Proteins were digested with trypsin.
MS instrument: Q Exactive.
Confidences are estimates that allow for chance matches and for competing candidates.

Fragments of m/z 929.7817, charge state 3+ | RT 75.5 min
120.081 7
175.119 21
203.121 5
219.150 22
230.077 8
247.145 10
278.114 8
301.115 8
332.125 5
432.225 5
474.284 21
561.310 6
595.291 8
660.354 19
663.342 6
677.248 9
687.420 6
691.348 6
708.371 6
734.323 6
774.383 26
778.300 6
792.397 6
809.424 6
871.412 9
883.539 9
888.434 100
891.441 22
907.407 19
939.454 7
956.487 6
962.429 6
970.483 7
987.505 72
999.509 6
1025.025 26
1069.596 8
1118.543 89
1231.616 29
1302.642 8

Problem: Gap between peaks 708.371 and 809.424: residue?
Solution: The spacing comes out at 101.053. That corresponds to threonine (T), residue mass 101.048.

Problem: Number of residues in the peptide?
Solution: Length: 25 residues.

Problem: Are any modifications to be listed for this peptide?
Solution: No, none to report.

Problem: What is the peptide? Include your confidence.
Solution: VFANYLTFGDGANDALMVNNGEWLR (prob. 0.99)

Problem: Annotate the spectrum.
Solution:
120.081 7 immonium F
175.119 21 y1
203.121 5 n/a
219.150 22 a2
230.077 8 internal ND
247.145 10 b2
278.114 8 internal NY
301.115 8 internal AND
332.125 5 n/a
432.225 5 b4
474.284 21 y3
561.310 6 n/a
595.291 8 b5
660.354 19 y5
663.342 6 n/a
677.248 9 n/a
687.420 6 n/a
691.348 6 b6-NH3
708.371 6 b6
734.323 6 n/a
774.383 26 y6
778.300 6 n/a
792.397 6 b7-NH3
809.424 6 b7
871.412 9 y7-NH3
883.539 9 n/a
888.434 100 y7
891.441 22 n/a
907.407 19 y17-H2O²⁺
939.454 7 b8-NH3
956.487 6 b8
962.429 6 n/a
970.483 7 y8-NH3
987.505 72 y8
999.509 6 n/a
1025.025 26 n/a
1069.596 8 n/a
1118.543 89 y9
1231.616 29 y10
1302.642 8 n/a

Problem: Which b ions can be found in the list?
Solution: b2, b4, b5, b6, b7 and b8.

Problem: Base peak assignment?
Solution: m/z 888.434 is labelled y7, which refers to the last 7 residues (NNGEWLR), charge 1+.